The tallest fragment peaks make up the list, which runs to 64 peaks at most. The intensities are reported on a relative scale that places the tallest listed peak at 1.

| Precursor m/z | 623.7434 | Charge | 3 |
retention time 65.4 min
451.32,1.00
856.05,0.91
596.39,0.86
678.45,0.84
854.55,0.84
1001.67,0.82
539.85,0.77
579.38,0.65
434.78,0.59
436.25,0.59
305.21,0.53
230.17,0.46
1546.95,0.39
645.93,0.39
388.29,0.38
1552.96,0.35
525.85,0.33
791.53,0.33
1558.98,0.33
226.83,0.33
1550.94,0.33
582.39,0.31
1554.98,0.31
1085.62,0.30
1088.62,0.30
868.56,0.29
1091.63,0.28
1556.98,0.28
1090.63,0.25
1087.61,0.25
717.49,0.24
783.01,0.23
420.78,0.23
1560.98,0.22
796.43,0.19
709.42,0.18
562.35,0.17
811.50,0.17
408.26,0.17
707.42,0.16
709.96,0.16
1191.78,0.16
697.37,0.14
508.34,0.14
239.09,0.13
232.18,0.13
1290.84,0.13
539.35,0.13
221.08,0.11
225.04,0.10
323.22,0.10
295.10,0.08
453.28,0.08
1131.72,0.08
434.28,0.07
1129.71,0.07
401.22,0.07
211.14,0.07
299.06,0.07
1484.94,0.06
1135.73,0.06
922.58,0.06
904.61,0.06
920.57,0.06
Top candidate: (+304.21)-MK(+304.21)PLIVQK(+304.21) - very strong
Mods: a TMTpro tag on the N-terminus, a TMTpro tag on K2 and a TMTpro tag on K8
Elemental formula: C68[13C]21H156N14[15N]6O19S
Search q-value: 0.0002
Stretches of unproven order: none
Ions assigned: y1 (451.32), b5++ (596.39), y3 (678.45), y6 (1001.67), b4++ (539.85), y2 (579.38), b2++ (434.78), b1 (436.25), cleaved tag (305.21), b6++ (645.93), y4 (791.53), b2 (868.56), y7++ (717.49), y2-NH3 (562.35), a1 (408.26), b7++ (709.96), b5 (1191.78), b6 (1290.84), int PL (211.14), y5 (904.61)

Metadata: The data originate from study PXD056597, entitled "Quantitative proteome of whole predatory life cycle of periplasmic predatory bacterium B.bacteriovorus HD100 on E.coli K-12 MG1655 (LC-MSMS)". The origin of the sample is Bdellovibrio bacteriovorus HD100. Conditions of this sample: strain: HD100 and K-12 MG1655; material: cell pellet; genotype: wild type; medium: Ca/HEPES buffer. Proteins were proteolysed with trypsin. Acquisition instrument: Orbitrap Fusion Lumos.